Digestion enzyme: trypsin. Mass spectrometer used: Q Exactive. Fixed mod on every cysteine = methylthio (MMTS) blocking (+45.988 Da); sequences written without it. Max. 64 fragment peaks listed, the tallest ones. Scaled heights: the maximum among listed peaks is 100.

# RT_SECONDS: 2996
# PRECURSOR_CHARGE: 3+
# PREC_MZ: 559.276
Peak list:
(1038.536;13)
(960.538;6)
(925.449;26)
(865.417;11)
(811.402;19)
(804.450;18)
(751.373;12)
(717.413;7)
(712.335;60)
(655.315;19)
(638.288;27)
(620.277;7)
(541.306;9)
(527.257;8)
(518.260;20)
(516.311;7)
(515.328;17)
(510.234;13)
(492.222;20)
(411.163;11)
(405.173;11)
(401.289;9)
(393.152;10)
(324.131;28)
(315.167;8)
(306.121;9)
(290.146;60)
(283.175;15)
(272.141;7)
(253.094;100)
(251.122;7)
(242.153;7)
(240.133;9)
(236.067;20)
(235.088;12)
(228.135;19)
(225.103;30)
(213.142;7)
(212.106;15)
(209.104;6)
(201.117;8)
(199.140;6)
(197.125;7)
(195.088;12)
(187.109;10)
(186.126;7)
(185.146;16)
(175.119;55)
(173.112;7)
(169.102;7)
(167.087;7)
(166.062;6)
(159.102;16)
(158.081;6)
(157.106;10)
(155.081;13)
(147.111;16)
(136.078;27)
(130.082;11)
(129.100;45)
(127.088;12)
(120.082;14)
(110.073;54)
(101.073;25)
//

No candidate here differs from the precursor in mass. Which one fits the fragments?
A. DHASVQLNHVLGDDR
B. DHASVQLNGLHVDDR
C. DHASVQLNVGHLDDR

Answer: C
Matched b and y ions: 13 for A, 14 for B and 16 for C.

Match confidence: 0.99
Assignments: Imm-H 110.073, y1 175.119, internal SV 187.109, internal GH 195.088, internal HA 209.104, internal VQ 228.135, y4-NH3++ 251.122, b2 253.094, y2 290.146, b3-H2O 306.121, internal SVQ 315.167, b3 324.131, b4-H2O 393.152, y3 405.173, b4 411.163, b5-H2O 492.222, b5 510.234, y4 518.260, b6-H2O 620.277, b6 638.288, y5 655.315, y6 712.335, b7 751.373, y7 811.402, b8 865.417, y8 925.449, y9 1038.536